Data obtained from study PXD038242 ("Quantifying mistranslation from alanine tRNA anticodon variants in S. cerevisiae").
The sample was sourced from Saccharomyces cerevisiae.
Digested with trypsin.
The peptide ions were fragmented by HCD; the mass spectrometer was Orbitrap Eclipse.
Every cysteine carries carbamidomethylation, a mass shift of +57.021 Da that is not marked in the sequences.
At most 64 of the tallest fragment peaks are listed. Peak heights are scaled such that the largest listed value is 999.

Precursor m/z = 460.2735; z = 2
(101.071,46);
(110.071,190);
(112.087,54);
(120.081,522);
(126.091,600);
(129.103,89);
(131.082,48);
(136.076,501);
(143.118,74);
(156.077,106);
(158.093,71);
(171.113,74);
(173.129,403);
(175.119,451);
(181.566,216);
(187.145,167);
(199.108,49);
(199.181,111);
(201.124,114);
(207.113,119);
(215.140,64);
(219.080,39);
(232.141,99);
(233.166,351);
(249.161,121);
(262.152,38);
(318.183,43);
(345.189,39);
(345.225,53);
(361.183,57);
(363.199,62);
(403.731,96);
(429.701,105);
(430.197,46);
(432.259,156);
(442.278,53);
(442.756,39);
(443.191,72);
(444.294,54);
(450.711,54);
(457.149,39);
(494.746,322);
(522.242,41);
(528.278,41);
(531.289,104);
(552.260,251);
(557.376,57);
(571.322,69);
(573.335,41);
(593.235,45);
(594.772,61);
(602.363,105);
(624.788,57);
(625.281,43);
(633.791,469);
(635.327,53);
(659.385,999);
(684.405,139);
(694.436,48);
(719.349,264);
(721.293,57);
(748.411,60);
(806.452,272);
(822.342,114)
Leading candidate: LFGK[+42.0106]K[+42.0106]SR 90%
Mods: acetylation on K4 and acetylation on K5 | Chemical formula: C42H70N12O11 | Calculated monoisotopic mass: 918.5287 Da | Intensity explained: 41% | Cleavages seen: 6 of 6 | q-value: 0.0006 | From protein: Topoisomerase 1-associated factor 1 (TOF1, P53840) | Position in protein: 1222-1228 | Species: Saccharomyces cerevisiae | Neutral mass: 918.532 Da | Residues the ladder does not order: none
What each peak is: 112.087 [immonium R-NH3], 120.081 [immonium F], 126.091 [immonium K(ac)-NH3], 143.118 [immonium K(ac)], 158.093 [y1-NH3], 175.119 [y1], 233.166 [a2], 262.152 [y2], 318.183 [b3], 403.731 [y6²⁺], 432.259 [y3], 602.363 [y4], 659.385 [y5], 806.452 [y6]